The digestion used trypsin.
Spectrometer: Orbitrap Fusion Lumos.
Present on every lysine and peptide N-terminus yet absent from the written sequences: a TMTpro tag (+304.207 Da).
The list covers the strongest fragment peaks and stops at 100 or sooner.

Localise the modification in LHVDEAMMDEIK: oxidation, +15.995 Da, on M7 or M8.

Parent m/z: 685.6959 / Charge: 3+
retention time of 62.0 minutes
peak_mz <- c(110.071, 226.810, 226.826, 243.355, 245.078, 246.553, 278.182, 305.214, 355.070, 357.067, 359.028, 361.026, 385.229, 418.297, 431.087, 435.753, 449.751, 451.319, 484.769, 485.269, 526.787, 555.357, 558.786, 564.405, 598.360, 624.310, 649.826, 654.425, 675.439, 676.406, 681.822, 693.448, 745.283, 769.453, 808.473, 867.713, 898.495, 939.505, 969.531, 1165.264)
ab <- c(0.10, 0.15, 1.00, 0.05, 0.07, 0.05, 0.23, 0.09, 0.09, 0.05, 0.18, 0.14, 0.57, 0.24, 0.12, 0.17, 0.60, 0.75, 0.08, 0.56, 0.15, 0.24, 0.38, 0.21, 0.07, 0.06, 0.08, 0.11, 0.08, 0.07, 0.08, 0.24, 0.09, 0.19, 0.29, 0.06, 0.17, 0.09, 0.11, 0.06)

Putting the modification on M7 matches b7^2 at 558.786 and y5 at 939.505; putting it on M8 does not. LHVDEAM[Oxidation]MDEIK, with M7 as the site.

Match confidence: 0.98
Fragment assignments:
110.07  immonium H
245.08  int. DE
278.18  b2^2
305.21  intact tag
385.23  b4^2
418.30  b1
449.75  b5^2
451.32  y1
485.27  b6^2
555.36  b2
558.79  b7^2
564.41  y2
624.31  b8^2
654.43  b3
675.44  y3-18
681.82  b9^2
693.45  y3
769.45  b4
808.47  y4
898.50  b5
939.51  y5
969.53  b6